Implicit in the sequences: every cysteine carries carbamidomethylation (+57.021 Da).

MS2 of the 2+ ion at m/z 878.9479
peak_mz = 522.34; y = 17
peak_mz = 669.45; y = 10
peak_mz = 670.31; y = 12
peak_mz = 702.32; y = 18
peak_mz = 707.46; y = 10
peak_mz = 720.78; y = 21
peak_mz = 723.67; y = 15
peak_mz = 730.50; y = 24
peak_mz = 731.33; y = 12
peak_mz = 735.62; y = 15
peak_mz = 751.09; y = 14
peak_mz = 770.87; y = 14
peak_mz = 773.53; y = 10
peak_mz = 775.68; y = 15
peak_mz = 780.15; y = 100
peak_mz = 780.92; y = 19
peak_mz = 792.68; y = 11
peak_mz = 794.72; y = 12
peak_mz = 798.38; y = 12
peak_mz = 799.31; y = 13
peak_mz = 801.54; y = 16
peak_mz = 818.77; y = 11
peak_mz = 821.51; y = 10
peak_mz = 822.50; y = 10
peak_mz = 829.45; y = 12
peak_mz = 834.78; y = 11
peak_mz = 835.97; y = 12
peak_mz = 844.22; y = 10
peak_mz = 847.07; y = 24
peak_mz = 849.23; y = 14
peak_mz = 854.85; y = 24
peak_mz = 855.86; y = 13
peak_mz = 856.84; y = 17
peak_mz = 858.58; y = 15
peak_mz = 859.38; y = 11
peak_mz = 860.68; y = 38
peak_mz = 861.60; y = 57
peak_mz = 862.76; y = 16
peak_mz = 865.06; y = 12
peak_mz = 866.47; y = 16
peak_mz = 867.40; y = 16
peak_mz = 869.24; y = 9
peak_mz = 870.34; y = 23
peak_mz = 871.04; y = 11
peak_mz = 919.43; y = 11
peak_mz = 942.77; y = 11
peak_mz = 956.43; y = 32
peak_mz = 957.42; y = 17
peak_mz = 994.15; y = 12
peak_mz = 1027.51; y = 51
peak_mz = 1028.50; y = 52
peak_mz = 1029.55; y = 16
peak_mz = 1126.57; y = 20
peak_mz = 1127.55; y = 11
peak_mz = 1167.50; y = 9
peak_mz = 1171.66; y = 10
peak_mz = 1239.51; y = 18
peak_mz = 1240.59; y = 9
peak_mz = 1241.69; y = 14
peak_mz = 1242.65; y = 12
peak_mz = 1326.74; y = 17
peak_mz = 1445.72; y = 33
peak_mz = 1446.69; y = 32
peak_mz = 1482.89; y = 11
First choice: VVIGM(ox)DVAASEFFVEK
Probability correct: 99%
Other candidates: nothing close
Mods: oxidation on M5 | Theoretical neutral mass: 1755.8753 Da | Matched intensity: 36% | Bonds covered: 10 of 15 | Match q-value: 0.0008 | Protein match: phosphopyruvate hydratase (KP509_31G055000, A0A8T2QYW8) | Stretches of unproven order: G4-M5, A9-S10, F13-K16
Marked peaks: {"522.34": "y4", "669.45": "y5", "798.38": "y6", "956.43": "y8", "1027.51": "y9", "1126.57": "y10", "1241.69": "y11", "1445.72": "y13", "780.15": "y14++", "829.45": "y15++", "730.50": "b7", "801.54": "b8", "731.33": "b7 13C", "957.42": "y8 13C", "1127.55": "y10 13C", "1242.65": "y11 13C", "1446.69": "y13 13C"}

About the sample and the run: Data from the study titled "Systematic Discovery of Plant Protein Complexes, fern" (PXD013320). The sample was obtained from Ceratopteris richardii. Sample conditions: run type: fraction series; material: frond extract; extract: native extract, size exclusion chromatography. Protease: trypsin. Data were collected on Orbitrap Fusion. MS2 resolution: low (0.5 m/z tolerance).